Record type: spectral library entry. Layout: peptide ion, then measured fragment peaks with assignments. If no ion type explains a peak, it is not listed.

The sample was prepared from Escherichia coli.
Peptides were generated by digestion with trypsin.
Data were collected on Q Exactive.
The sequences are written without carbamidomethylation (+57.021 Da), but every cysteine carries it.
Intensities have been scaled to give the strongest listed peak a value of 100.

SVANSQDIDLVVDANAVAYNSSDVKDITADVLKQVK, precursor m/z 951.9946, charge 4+
-----
1456.871 : 12.2 <y13>
1357.808 : 22.6 <y12>
1332.199 : 9.9 <y25(2+)>
1282.666 : 15.5 <y24(2+)>
1229.706 : 20.6 <y11>
1132.609 : 20.5 <y21(2+)>
1125.547 : 11.7 <b11-NH3>
1114.685 : 17.6 <y10>
1097.595 : 34.4 <y20(2+)+i>
1097.095 : 22.1 <y20(2+)>
1048.059 : 100.0 <y19(2+)+i>
1047.559 : 54.8 <y19(2+)>
1043.498 : 22.4 <b10>
1039.050 : 10.2 <y19-NH3(2+)>
1025.490 : 10.8 <b10-H2O>
1012.539 : 47.2 <y18(2+)+i>
1012.039 : 22.7 <y18(2+)>
1001.600 : 32.6 <y9>
931.008 : 30.5 <y17(2+)+i>
930.507 : 14.9 <y17(2+)>
930.415 : 36.4 <b9>
714.487 : 29.2 <y6>
702.306 : 14.8 <b7>
615.419 : 16.9 <y5>
502.335 : 23.8 <y4>
445.167 : 9.2 <internal NSQD>
400.182 : 15.3 <internal VDAN>
374.239 : 23.6 <y3>
372.188 : 10.3 <b4>
372.151 : 28.6 <internal DANA>
357.213 : 11.4 <y3-NH3>
356.229 : 14.3 <y3-H2O>
344.145 : 15.4 <internal DID>
331.124 : 13.4 <internal SQD>
328.186 : 11.8 <internal DLV>
314.171 : 13.9 <internal VVD>
301.114 : 19.8 <internal DAN>
258.144 : 13.1 <b3>
257.124 : 13.7 <internal ANA>
240.134 : 8.7 <b3-H2O>
229.118 : 16.8 <internal DI>
215.102 : 17.9 <internal VD>
201.123 : 18.4 <internal DI-CO>
187.108 : 61.2 <b2>
186.087 : 28.7 <internal AN>
171.113 : 8.7 <internal VA>
159.113 : 54.8 <a2>
129.102 : 18.2 <y1-H2O>
-----
Chance of being right: 0.99

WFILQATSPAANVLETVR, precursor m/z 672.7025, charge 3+
-----
1156.630 : 10.5 <y11>
1069.600 : 23.1 <y10>
1052.572 : 9.7 <y10-NH3>
972.548 : 16.9 <y9>
929.488 : 6.1 <b8-H2O>
901.510 : 24.0 <y8>
830.473 : 34.3 <y7>
813.445 : 7.4 <y7-NH3>
716.431 : 20.2 <y6>
698.420 : 13.4 <y6-H2O>
617.362 : 100.0 <y5>
535.303 : 8.2 <y10(2+)>
504.278 : 38.7 <y4>
447.239 : 23.3 <b3>
375.235 : 29.0 <y3>
358.208 : 5.6 <y3-NH3>
355.234 : 5.9 <internal ILQ>
354.177 : 12.5 <internal PAAN>
334.155 : 45.8 <b2>
313.187 : 6.1 <internal LQA>
306.160 : 41.6 <a2>
261.160 : 8.8 <internal FI>
257.161 : 6.0 <y2-NH3>
256.129 : 7.2 <internal SPA>
243.134 : 6.3 <internal LE>
242.150 : 12.2 <internal LQ>
240.134 : 15.3 <internal PAA>
227.175 : 8.1 <internal IL>
201.124 : 13.8 <internal TV>
199.181 : 7.6 <internal IL-CO>
186.087 : 16.4 <internal AN>
185.092 : 7.1 <internal SP>
175.119 : 42.7 <y1>
173.128 : 13.8 <internal TV-CO>
169.097 : 33.7 <internal PA>
159.092 : 32.3 <W immonium>
158.092 : 9.6 <y1-NH3>
157.097 : 7.2 <internal SP-CO>
141.102 : 21.6 <internal PA-CO>
120.081 : 17.9 <F immonium>
101.071 : 12.5 <Q immonium>
-----
Chance of being right: 0.99

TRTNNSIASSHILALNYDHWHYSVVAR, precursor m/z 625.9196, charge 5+
-----
1032.505 : 20.4 <b10>
1017.527 : 40.0 <y8>
979.010 : 32.4 <y16(2+)>
922.466 : 78.3 <y15(2+)>
865.923 : 61.2 <y14(2+)>
857.417 : 15.4 <y14-NH3(2+)>
831.450 : 79.6 <y7>
830.405 : 23.6 <y13(2+)>
787.407 : 17.7 <b7>
780.729 : 75.3 <y20(3+)+i>
780.394 : 36.9 <y20(3+)>
773.864 : 42.1 <y12(2+)>
756.715 : 15.3 <y19(3+)>
733.890 : 39.8 <b14(2+)>
716.841 : 24.3 <y11(2+)>
698.371 : 34.0 <b13(2+)>
694.388 : 65.8 <y6>
674.321 : 100.0 <b6>
656.311 : 36.1 <b6-H2O>
646.328 : 24.4 <a6>
641.830 : 26.7 <b12(2+)>
635.311 : 23.7 <y10(2+)>
587.290 : 77.0 <b5>
585.288 : 37.8 <b11(2+)>
577.798 : 42.6 <y9(2+)>
576.280 : 18.5 <b11-H2O(2+)>
531.325 : 68.3 <y5>
473.247 : 40.2 <b4>
444.293 : 24.6 <y4>
383.167 : 32.5 <internal ASSH>
345.225 : 28.4 <y3>
337.664 : 36.0 <b6(2+)>
328.659 : 43.9 <b6-H2O(2+)>
312.131 : 17.0 <internal SSH>
294.148 : 20.3 <b5(2+)>
246.156 : 16.0 <y2>
225.098 : 15.6 <internal SH>
175.119 : 27.6 <y1>
136.076 : 81.0 <Y immonium>
-----
Chance of being right: 0.99